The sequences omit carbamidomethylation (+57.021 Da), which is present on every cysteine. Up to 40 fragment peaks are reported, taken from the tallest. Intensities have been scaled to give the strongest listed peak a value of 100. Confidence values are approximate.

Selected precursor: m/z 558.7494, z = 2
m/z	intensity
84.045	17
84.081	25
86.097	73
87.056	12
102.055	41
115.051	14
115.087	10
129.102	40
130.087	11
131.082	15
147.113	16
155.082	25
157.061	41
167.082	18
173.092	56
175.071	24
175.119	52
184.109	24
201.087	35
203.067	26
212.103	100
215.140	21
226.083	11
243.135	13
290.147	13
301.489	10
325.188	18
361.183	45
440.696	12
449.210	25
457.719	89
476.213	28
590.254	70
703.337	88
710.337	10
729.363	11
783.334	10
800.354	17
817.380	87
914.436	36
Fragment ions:
175.119 y1
290.147 y2
361.183 y3
476.213 y4
590.254 y5
703.337 y6
817.380 y7
914.436 y8
457.719 y8++
203.067 b2
800.354 y7-NH3
449.210 y8-NH3++
175.071 a2
184.109 internal-PN-CO
212.103 internal-PN
325.188 internal-PNL
86.097 L/I immonium
87.056 N immonium
Peptide candidates:
- SDPNLNDADR [confident, 99%]
Mods: none | Elemental formula: C43H69N15O20 | Theoretical neutral mass: 1115.4843 Da | Precursor mass error: -0.1 ppm | Explained intensity: 64% | Backbone bonds with an ion: 8 of 9 | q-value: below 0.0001 | Protein: Transcription termination/antitermination protein NusG (nusG, A0ABY6IDK1) | Position in protein: 2-11 | Precursor neutral mass: 1115.484 Da | Order not fixed by the main ion series: S1-D2

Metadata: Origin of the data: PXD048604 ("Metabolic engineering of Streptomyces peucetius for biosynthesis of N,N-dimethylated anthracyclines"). Taxonomy: Streptomyces peucetius subsp. caesius. The digestion used trypsin. Which instrument and fragmentation? Q Exactive HF and HCD.